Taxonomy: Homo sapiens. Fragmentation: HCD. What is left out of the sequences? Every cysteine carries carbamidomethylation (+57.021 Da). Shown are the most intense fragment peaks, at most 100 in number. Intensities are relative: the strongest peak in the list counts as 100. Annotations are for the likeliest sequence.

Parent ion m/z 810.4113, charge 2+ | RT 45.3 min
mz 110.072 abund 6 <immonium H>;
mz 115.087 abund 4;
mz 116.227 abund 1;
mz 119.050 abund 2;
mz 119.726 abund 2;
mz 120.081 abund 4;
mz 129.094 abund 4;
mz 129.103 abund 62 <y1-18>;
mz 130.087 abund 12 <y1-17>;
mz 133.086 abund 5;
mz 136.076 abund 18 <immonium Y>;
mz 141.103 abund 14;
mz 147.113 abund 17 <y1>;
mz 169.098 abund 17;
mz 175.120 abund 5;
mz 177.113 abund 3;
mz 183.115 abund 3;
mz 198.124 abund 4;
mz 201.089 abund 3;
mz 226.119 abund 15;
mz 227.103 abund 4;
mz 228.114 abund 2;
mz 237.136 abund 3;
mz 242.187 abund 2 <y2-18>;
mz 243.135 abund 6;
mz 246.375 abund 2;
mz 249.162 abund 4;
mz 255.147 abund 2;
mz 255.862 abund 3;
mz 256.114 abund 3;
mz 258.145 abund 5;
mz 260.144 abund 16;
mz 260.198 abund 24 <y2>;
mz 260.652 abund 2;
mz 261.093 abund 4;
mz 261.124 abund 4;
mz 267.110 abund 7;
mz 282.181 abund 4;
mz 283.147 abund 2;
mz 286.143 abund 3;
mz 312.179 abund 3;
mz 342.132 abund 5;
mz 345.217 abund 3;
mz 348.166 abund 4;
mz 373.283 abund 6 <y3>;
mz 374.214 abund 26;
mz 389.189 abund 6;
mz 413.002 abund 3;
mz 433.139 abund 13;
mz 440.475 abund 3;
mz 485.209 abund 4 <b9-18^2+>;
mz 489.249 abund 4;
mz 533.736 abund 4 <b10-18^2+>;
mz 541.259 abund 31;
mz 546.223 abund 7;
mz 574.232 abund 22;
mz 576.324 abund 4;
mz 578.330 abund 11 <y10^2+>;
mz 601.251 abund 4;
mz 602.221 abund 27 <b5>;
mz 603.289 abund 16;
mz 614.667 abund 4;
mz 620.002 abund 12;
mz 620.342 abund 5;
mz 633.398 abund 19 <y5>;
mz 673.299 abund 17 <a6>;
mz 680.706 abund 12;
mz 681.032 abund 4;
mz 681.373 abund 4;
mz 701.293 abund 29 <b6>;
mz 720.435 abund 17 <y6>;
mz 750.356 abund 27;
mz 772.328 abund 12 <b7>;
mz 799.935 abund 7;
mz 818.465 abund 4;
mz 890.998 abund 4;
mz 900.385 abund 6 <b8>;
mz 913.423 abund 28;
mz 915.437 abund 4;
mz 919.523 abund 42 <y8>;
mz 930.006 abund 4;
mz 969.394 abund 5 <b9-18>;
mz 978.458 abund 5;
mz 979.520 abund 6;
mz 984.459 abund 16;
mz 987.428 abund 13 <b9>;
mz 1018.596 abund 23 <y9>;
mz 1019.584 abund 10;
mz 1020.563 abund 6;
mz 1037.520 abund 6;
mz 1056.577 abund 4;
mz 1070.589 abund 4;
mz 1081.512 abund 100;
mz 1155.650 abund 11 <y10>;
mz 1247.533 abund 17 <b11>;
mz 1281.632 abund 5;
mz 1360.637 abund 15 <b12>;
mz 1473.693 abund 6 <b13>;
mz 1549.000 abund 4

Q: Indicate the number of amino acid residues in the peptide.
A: 14 residues long.

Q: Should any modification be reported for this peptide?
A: No.

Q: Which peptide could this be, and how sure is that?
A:
* YGDEHVAQSPYILK - firm, 99%